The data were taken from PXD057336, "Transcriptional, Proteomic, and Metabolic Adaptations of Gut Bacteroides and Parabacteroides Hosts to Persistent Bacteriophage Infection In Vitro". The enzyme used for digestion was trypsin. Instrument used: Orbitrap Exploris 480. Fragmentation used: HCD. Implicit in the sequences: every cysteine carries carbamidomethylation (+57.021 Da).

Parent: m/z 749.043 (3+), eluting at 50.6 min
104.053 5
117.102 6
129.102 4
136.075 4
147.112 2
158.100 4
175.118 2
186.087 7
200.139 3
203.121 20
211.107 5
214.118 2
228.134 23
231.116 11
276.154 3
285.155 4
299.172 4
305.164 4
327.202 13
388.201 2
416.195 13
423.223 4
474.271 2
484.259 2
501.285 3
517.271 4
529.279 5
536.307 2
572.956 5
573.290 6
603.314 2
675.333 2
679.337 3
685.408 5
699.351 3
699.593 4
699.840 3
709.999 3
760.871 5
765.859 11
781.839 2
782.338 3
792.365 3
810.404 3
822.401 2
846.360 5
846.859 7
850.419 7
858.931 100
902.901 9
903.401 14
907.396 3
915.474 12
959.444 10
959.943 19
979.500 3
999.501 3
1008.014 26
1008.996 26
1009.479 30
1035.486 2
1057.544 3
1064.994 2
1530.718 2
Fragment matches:
175.12 y1
679.34 y12 2+
760.87 y13 2+
810.40 y14 2+
858.93 y15 2+
915.47 y16 2+
979.50 y17 2+
1008.01 y18 2+
1057.54 y19 2+
231.12 b2
416.20 b4
529.28 b5
214.12 y4-NH3 2+
850.42 y15-NH3 2+
999.50 y18-NH3 2+
203.12 a2
388.20 a4
501.29 a5
186.09 internal GQ
285.16 internal VGQ
299.17 internal GQI
104.05 immonium M
136.08 immonium Y
ID: MVGQIPVYYAHNNTGRPATR (confidence 90%)
Mods: none; Molecular formula: C98H153N31O28S; Intensity explained: 48%
Apparently also in the isolation window: VQVILECTEHKDSGMPGTSR, 3+, precursor 748.70. Ions: b2 228.13, b3 327.20, y5 517.27, y8 792.37, y9 907.40, y10 1035.49